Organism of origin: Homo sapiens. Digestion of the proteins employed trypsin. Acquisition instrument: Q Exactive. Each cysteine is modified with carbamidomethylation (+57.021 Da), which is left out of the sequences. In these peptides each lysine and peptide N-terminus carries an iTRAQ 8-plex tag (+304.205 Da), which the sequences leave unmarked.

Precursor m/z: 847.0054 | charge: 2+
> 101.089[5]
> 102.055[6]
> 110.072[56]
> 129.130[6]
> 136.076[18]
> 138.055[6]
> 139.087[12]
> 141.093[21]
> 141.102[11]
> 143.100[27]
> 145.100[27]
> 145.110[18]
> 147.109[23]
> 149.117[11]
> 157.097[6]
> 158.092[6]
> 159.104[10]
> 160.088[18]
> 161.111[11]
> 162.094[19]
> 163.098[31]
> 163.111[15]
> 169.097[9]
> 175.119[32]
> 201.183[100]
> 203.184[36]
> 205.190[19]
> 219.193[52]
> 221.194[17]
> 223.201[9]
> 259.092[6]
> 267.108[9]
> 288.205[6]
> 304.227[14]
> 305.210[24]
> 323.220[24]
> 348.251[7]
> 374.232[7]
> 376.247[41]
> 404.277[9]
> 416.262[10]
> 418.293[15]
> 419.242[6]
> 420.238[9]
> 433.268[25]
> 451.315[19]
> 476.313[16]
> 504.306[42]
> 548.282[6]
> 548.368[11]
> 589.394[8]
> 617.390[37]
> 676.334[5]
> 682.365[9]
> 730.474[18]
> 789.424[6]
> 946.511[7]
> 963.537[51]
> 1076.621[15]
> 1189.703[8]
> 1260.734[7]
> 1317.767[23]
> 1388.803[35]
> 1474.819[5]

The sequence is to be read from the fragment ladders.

In neutral form, the 2+ precursor at m/z 847.0054 has a mass of 1691.996 Da.

From a start of water plus a proton (19.018), the y ions read from the C-terminal end:
y1 175.119: +156.101 = R
y2 288.205: +113.086 = L/I
y3 416.262: +128.057 = Q
y5 682.365: +266.103 = perhaps E + H (order unknown)
y 963.537: +281.172 = a gap of unknown composition
y 1076.621: +113.084 = L/I
y 1189.703: +113.082 = L/I
y 1260.734: +71.031 = A
y 1317.767: +57.033 = G
MH+ - last y ion: 375.24 = A with the terminal +304.21

In the b series, reading runs from the N-terminus and begins at a proton (1.007):
b1 376.247: +375.240 = A with the terminal +304.21
b2 433.268: +57.021 = G
b3 504.306: +71.038 = A
b4 617.390: +113.084 = L/I
b5 730.474: +113.084 = L/I

The steps fix AGALL<gap 281.172><gap 266.103>QLR, where a mass stands for residues that they leave open. Any L could be I.

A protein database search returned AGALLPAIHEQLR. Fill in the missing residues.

281.172: PAI, 281.174 by calculation
266.103: HE, 266.102 by calculation
The peptide's calculated mass is 1691.999 Da.

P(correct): 99%
Peak identities:
* 175.119 = y1
* 288.205 = y2
* 416.262 = y3
* 682.365 = y5
* 963.537 = y8
* 1076.621 = y9
* 1189.703 = y10
* 1260.734 = y11
* 1317.767 = y12
* 376.247 = b1
* 433.268 = b2
* 504.306 = b3
* 617.390 = b4
* 730.474 = b5
* 158.092 = y1-NH3
* 946.511 = y8-NH3
* 1388.803 = b11-NH3
* 348.251 = a1
* 476.313 = a3
* 589.394 = a4
* 419.242 = internal-PAIH
* 548.282 = internal-PAIHE
* 102.055 = E immonium
* 110.072 = H immonium
* 305.210 = cleaved tag